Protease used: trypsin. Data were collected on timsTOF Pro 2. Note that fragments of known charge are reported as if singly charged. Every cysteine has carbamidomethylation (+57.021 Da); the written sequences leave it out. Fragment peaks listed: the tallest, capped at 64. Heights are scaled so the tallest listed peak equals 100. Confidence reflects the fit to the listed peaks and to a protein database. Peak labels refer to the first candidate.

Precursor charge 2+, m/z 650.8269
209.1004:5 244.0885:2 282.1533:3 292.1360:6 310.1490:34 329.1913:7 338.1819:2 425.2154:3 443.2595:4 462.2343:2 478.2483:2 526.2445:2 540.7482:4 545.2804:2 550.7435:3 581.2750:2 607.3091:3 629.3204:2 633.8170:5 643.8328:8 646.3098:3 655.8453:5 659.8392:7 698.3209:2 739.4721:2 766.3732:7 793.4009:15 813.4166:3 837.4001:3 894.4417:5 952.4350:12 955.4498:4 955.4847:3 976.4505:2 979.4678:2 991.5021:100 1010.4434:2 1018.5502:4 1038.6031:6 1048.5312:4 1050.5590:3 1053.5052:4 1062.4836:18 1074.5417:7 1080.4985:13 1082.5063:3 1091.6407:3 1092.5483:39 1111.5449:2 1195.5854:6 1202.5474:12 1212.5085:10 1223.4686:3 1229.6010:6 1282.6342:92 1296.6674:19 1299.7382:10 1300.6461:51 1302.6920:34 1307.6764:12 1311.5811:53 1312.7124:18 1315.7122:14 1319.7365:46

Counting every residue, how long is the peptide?
12 amino acid residues.

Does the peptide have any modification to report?
Nope.

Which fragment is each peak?
991.5021: y9 | 1300.6461: prec | 1092.5483: y10 | 310.1490: b3 | 793.4009: y7 | 1074.5417: y10-H2O | 292.1360: b3-H2O | 1229.6010: y11 | 894.4417: y8 | 209.1004: b2 | 282.1533: a3 | 526.2445: y4

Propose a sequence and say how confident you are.
AHTPTPGIYMGR
ID confidence: high
Could also be: none in contention